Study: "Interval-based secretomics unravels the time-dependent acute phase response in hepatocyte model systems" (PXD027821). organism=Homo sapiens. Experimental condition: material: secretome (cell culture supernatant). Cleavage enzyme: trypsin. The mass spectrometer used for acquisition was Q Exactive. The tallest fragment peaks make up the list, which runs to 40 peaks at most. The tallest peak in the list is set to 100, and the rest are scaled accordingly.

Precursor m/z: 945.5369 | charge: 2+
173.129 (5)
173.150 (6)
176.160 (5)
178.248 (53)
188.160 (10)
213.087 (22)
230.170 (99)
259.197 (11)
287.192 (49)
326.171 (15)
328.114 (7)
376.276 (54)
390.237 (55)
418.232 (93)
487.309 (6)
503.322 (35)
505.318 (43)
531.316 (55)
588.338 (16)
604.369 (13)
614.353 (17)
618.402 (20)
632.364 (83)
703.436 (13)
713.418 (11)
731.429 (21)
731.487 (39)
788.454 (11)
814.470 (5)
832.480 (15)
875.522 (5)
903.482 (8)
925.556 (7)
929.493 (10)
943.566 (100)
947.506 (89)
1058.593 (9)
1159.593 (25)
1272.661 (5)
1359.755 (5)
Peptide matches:
1. [+229.1629]-GMITVTDPDLIEK[+229.1629], almost certain
Calculated monoisotopic mass: 1889.0585 Da
Mass error: +0.4 ppm
Share of listed intensity explained: 90%
Bonds covered: 11 of 12
Protein's organism: Homo sapiens
Order not shown by the fragments: P8-D9
Marked peaks: 943.566 y6; 230.170 cleaved tag; 418.232 b2; 947.506 b7; 632.364 b4; 531.316 b3; 390.237 a2; 376.276 y1; 287.192 b1; 505.318 y2; 731.487 y4; 503.322 a3; 1159.593 b9; 213.087 int DP; 731.429 b5; 618.402 y3; 614.353 b4-18; 326.171 int PDL; 832.480 b6; 703.436 a5; 604.369 a4; 259.197 a1; 713.418 b5-18; 929.493 b7-18; 1058.593 y7; 328.114 int DPD; 925.556 y6-18; 487.309 y2-18; 1359.755 y10; 1272.661 b10; 814.470 b6-18